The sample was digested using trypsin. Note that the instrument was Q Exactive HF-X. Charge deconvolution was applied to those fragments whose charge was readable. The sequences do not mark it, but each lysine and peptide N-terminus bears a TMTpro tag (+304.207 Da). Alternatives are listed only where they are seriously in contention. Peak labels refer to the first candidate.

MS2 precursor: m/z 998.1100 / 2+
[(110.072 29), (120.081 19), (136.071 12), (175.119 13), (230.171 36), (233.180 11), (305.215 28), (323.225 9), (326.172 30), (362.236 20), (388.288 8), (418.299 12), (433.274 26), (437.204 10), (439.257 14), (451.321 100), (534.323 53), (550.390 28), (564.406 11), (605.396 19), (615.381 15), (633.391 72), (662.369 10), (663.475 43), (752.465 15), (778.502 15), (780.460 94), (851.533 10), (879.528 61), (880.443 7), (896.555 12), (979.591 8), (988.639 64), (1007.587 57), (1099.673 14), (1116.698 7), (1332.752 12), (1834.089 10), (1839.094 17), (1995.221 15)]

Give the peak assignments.
F immonium at 120.081; whole tag at 305.215; int. PLD at 326.172; b1 at 362.236; b2 at 433.274; int. PLDL at 439.257; y1 at 451.321; b3 at 534.323; y2 at 550.390; a4 at 605.396; b4-H2O at 615.381; b4 at 633.391; y3 at 663.475; a5 at 752.465; y4 at 778.502; b5 at 780.460; a6 at 851.533; b6 at 879.528; a7 at 979.591; y6 at 988.639; b7 at 1007.587; y7-NH3 at 1099.673; y7 at 1116.698; b10 at 1332.752; precursor at 1995.221

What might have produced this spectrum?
{"GATVFVQPLDLVK": 0.99}

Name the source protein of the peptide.
Mitochondrial 2-oxoglutarate/malate carrier protein (SLC25A11, Q02978), residues 34 to 46.

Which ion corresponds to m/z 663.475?
Identity of m/z 663.475: y3 - the last 3 residues (LVK), charge 1+.

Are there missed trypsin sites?
Missed cleavages: none.

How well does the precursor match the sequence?
m/z (calc) = 998.1103; error = -0.3 ppm.